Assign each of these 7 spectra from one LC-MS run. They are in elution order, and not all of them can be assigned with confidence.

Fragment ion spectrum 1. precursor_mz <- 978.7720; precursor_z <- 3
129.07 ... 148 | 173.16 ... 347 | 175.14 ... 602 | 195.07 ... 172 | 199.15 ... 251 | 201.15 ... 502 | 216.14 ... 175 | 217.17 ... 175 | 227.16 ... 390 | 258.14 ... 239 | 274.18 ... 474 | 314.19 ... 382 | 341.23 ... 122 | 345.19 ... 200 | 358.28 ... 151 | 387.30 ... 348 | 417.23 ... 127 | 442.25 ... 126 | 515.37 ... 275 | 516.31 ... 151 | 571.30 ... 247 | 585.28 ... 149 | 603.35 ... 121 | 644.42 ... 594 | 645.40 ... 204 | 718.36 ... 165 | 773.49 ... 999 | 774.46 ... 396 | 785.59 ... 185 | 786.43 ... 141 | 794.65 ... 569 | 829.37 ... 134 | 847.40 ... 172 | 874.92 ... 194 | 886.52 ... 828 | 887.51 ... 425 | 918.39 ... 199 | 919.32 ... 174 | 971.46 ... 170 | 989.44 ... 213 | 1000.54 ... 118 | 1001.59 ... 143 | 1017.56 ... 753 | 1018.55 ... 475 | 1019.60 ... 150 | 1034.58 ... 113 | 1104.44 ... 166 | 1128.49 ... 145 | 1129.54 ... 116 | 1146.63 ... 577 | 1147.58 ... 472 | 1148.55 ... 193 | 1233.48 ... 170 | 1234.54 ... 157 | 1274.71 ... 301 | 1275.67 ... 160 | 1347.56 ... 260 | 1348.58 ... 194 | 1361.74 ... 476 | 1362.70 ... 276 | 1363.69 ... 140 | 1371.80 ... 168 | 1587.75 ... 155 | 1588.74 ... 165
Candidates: {"SLLCGEDEAADENPESQEMLEEQLVR": "90%"}
Peak assignments:
173.16 a2
175.14 y1
201.15 b2
258.14 y4++
274.18 y2
314.19 b3
387.30 y3
417.23 b4
515.37 y4
585.28 b6-H2O
603.35 b6
644.42 y5
645.40 y5 isotope
718.36 b7
773.49 y6
774.46 y6 isotope
785.59 y13-H2O++
794.65 y13++
829.37 b8-H2O
847.40 b8
886.52 y7
887.51 y7 isotope
918.39 b9
971.46 b10-H2O
989.44 b10
1017.56 y8
1018.55 y8 isotope
1104.44 b11
1146.63 y9
1147.58 y9 isotope
1233.48 b12
1234.54 b12 isotope
1274.71 y10
1275.67 y10 isotope
1347.56 b13
1348.58 b13 isotope
1361.74 y11
1362.70 y11 isotope
1371.80 b25-H2O++
1587.75 y13
1588.74 y13 isotope

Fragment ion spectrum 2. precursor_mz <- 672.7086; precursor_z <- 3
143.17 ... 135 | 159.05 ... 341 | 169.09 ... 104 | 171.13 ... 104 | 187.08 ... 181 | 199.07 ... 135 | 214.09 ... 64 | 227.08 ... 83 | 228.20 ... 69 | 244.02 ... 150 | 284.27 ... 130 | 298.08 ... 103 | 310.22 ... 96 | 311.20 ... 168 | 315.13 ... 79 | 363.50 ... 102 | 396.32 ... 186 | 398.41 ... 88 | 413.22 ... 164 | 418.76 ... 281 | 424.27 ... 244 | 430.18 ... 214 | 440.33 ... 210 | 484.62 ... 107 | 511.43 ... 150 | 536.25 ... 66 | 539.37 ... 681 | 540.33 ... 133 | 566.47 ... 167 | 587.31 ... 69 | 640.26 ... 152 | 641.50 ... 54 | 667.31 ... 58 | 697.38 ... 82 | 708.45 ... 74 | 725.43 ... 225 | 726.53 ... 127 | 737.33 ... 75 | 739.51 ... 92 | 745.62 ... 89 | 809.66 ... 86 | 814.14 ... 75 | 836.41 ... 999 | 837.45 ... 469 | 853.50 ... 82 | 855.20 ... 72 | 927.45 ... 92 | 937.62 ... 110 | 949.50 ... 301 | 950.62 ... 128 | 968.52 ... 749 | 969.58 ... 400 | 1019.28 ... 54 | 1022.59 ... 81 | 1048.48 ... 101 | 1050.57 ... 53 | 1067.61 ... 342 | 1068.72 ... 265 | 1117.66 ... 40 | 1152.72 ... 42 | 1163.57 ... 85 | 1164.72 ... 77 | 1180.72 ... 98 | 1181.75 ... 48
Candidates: {"RLGIVWQDVLPVNIYCK": "90%"}
Peak assignments:
159.05 immonium W
310.22 b3-NH3
363.50 b6++
413.22 y3
440.33 b4
484.62 b8++
539.37 b5
540.33 b5 isotope
640.26 y5
708.45 b6-NH3
725.43 b6
726.53 b6 isotope
739.51 y12++ or y6
836.41 y7
837.45 y7 isotope
853.50 b7
949.50 y8
950.62 y8 isotope
968.52 b8
969.58 b8 isotope
1048.48 y9
1050.57 b9-NH3
1067.61 b9
1068.72 b9 isotope
1152.72 a10
1163.57 y10
1164.72 y10 isotope
1180.72 b10
1181.75 b10 isotope

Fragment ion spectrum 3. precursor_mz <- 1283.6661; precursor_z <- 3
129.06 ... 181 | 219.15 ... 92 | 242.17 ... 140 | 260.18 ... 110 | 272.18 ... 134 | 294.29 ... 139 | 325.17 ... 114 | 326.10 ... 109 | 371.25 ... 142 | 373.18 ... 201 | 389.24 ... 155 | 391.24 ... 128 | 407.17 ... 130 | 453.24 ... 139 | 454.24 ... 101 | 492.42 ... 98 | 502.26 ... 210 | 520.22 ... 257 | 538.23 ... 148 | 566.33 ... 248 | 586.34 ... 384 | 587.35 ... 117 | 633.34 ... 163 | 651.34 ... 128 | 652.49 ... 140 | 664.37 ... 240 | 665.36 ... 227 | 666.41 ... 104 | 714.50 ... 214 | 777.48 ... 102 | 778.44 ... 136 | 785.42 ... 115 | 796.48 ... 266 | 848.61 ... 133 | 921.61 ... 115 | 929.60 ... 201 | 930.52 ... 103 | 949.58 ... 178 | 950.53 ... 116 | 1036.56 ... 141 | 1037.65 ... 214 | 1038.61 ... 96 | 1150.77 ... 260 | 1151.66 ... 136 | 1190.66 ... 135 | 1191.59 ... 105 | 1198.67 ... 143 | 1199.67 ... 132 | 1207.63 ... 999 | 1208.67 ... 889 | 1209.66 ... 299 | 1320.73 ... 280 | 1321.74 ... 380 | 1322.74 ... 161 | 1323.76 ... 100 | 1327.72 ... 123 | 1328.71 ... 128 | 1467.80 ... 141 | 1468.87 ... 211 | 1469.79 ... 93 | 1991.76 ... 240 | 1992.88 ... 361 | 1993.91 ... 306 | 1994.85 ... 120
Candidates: {"MTSSKIEM[Oxidation]PGEVKADPAALM[Oxidation]ASLHLLPSPTPNLEIK": "75%", "M[Oxidation]TSSKIEMPGEVKADPAALM[Oxidation]ASLHLLPSPTPNLEIK": "10%", "another sequence or form": "15%"}
Localization is not certain.
Peak assignments (first sequence):
129.06 y1-H2O
242.17 y2-H2O
260.18 y2
325.17 b6++
371.25 y3-H2O
389.24 y3
407.17 b4
502.26 y4
664.37 y18+++
777.48 b7
796.48 y7-H2O
848.61 y24+++
921.61 b18-H2O++
1207.63 b11
1321.74 y12 or y25++

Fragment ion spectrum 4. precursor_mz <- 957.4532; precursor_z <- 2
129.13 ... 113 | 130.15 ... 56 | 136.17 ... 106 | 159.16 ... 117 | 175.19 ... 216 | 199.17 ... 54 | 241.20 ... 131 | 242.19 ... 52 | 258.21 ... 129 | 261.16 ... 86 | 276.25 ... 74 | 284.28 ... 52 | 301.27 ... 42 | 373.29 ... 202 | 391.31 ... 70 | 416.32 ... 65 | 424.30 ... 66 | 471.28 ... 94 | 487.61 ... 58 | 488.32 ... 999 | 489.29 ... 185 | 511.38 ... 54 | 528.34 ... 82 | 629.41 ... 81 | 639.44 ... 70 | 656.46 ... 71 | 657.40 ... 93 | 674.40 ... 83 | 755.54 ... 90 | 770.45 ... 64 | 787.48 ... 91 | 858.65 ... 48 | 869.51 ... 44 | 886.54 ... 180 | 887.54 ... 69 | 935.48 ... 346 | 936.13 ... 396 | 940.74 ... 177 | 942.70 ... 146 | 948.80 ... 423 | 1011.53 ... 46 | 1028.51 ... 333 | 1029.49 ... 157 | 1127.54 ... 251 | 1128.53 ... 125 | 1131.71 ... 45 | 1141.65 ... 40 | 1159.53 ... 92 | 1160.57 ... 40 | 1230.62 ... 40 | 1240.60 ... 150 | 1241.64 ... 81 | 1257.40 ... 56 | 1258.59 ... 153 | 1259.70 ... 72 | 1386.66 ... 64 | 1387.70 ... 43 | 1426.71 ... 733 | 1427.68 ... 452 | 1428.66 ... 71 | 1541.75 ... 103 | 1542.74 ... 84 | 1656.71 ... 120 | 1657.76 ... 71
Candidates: {"TRDDWLVSWVQSYCR": "90%"}
Peak assignments:
136.17 immonium Y
159.16 immonium W
175.19 y1
241.20 b2-NH3
258.21 b2
261.16 y2-NH3
373.29 b3
424.30 y3-NH3
471.28 b4-NH3 or y7++
488.32 b4
489.29 b4 isotope
511.38 y4-NH3
528.34 y4
639.44 y5-NH3
657.40 b5-NH3
674.40 b5
755.54 y6
770.45 b6-NH3
787.48 b6
869.51 b7-NH3
886.54 b7
887.54 b7 isotope
948.80 p-H2O++
1011.53 y8-NH3
1028.51 y8
1029.49 y8 isotope
1127.54 y9
1128.53 y9 isotope
1141.65 b9-H2O
1159.53 b9
1160.57 b9 isotope
1230.62 a10
1240.60 y10
1258.59 b10
1259.70 b10 isotope
1386.66 b11
1387.70 b11 isotope
1426.71 y11
1427.68 y11 isotope
1541.75 y12
1542.74 y12 isotope
1656.71 y13
1657.76 y13 isotope

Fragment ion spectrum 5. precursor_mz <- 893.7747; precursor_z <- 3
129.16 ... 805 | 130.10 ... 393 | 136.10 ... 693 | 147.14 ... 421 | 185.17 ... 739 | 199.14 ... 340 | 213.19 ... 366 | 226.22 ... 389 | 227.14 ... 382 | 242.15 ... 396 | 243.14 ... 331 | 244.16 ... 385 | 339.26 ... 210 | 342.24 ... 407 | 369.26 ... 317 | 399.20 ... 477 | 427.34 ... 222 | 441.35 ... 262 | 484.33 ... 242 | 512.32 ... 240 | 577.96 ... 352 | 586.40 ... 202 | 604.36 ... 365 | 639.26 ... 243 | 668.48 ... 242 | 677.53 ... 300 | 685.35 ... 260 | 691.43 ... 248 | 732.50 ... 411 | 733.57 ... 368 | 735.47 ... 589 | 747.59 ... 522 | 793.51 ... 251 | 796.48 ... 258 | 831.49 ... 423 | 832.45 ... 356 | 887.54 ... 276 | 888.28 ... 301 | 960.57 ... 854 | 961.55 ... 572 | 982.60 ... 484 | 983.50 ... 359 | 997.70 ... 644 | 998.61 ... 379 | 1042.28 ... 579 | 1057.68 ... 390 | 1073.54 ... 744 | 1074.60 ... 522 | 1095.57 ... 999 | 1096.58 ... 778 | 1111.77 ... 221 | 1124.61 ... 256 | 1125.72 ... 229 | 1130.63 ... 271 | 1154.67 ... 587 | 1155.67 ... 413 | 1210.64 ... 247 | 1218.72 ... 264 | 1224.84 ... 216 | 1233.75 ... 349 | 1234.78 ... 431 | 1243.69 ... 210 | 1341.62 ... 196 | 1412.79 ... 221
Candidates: {"IQNAVHCTDLPEDGLLEVQYFFK": "90%"}
Peak assignments:
129.16 y1-H2O
136.10 immonium Y
147.14 y1
242.15 b2
339.26 b3-NH3
427.34 b4
441.35 y3
586.40 y4-H2O
604.36 y4
732.50 y5
747.59 b14++
831.49 y6
960.57 y7
961.55 y7 isotope
982.60 b9
983.50 b9 isotope
1073.54 y8
1074.60 y8 isotope
1095.57 b10
1096.58 b10 isotope
1210.64 y21-H2O++
1243.69 y10

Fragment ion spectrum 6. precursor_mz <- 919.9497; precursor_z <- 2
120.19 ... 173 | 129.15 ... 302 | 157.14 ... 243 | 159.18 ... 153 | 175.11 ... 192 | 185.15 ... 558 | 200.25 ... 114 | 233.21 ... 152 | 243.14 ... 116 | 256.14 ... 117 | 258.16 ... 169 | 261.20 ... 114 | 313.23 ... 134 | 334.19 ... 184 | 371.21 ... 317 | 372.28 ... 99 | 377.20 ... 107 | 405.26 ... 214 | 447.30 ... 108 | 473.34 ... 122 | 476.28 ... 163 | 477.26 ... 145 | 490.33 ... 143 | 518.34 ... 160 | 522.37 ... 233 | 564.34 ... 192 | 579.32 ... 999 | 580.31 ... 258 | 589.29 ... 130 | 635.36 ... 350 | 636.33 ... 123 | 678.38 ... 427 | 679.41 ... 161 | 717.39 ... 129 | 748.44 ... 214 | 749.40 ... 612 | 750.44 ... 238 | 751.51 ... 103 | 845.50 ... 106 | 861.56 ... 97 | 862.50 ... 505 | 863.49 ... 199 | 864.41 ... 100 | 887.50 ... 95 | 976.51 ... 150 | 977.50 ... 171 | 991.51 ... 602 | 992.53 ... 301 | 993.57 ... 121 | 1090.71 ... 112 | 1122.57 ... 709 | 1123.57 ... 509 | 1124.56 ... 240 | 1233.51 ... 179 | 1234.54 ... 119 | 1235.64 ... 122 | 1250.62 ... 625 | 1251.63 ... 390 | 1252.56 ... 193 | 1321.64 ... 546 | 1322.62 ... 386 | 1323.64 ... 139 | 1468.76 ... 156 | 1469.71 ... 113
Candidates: {"LAADFAQMELAVGPFCR": "90%"}
Peak assignments:
120.19 immonium F
157.14 a2 or y1-H2O
175.11 y1
185.15 b2
256.14 b3
261.20 y2-NH3
371.21 b4
372.28 b4 isotope
490.33 a5
518.34 b5
522.37 y4
579.32 y5
580.31 y5 isotope
589.29 b6
678.38 y6
679.41 y6 isotope
717.39 b7
749.40 y7
750.44 y7 isotope
845.50 y8-NH3
862.50 y8
863.49 y8 isotope
977.50 b9
991.51 y9
992.53 y9 isotope
1122.57 y10
1123.57 y10 isotope
1250.62 y11
1251.63 y11 isotope
1321.64 y12
1322.62 y12 isotope
1468.76 y13
1469.71 y13 isotope

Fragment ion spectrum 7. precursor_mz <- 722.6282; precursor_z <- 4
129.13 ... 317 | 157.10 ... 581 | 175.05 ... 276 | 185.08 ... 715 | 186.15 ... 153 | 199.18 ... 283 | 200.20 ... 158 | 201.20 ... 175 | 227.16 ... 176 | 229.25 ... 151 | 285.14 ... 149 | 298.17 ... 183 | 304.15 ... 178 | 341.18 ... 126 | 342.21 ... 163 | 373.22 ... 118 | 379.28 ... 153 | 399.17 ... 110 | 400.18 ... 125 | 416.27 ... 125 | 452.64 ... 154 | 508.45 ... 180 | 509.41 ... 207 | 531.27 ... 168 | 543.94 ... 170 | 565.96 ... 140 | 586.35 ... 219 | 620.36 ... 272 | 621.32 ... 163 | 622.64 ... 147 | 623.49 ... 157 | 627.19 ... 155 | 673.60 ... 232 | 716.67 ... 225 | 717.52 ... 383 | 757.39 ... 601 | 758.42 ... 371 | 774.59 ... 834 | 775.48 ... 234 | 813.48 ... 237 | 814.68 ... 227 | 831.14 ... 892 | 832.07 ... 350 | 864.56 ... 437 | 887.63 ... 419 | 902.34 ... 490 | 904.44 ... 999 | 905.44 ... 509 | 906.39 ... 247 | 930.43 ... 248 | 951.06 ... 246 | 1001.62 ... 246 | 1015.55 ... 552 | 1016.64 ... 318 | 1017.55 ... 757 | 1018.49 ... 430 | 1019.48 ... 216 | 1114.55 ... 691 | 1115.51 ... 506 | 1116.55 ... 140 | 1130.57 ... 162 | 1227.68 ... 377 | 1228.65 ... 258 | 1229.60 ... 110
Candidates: {"LALSEEDKEVIIDSTNIIFHCAATVR": "90%"}
Peak assignments:
157.10 a2 or y1-H2O
175.05 y1
185.08 b2
298.17 b3
379.28 y7++
508.45 b9++
509.41 y9++
565.96 y10++
620.36 y6
673.60 y12++
757.39 y7
774.59 y14++
813.48 b15-H2O++
831.14 y15++
887.63 y16++
904.44 y8
905.44 y8 isotope
1001.62 y18++
1015.55 b9
1016.64 b9 isotope
1017.55 y9
1018.49 y9 isotope
1114.55 b10
1115.51 b10 isotope
1130.57 y10
1227.68 b11
1228.65 b11 isotope

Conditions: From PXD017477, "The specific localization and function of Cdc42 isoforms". The sample analysed here came from Homo sapiens. Experimental condition: strain: HEK; material: cell lysate; extract: GFP-Trap immunoprecipitation, on-bead trypsin/LysC digest; time: 2 days after transfection. The proteins had been digested by trypsin. Mass spectrometer: Orbitrap Fusion. Fragmentation method: HCD. Low-resolution MS/MS; allow 0.5 m/z on fragment masses.